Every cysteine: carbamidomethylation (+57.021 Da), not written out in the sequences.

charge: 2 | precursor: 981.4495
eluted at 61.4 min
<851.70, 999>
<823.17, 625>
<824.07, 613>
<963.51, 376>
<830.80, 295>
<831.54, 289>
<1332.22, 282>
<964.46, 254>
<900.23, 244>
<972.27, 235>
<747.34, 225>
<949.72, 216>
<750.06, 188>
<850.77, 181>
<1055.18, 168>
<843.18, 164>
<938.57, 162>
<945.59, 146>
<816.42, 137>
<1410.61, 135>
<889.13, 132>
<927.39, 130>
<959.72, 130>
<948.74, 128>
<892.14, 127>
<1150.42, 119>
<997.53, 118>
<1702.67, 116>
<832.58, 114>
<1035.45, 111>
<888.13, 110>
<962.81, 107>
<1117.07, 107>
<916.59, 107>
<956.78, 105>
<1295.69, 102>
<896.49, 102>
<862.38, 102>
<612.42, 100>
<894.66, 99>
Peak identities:
927.39 → y(7)
896.49 → y(14)++
1035.45 → b(9)
1295.69 → b(11) +ME
1410.61 → b(12) +D
1702.67 → b(14) +YE
851.70 → b(14)++
972.27 → parent-H2O++
Candidate peptides:
1. AVNQENEHLMEDYEKL | fairly confident, 90%
Modified residues: none; Precursor error: +0.4 ppm; Share of listed intensity explained: 24%; Backbone bonds with an ion: 5 of 15; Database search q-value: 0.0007; Protein: Alpha-actinin-4 (ACTN4, O43707); Measured neutral mass: 1960.884 Da; Order not fixed by the main ion series: A1-V2, N3-L9, M10-E11, Y13-E14, K15-L16

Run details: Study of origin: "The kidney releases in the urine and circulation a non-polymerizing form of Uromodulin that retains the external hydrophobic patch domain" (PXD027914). The biological source of the sample is Homo sapiens. The sample: method: Orbitrap Fusion Lumos, chymotrypsin digest, CID. Proteins were cut into peptides with chymotrypsin. Fragmented by CID. The fragment scans are low resolution (about ±0.5 m/z).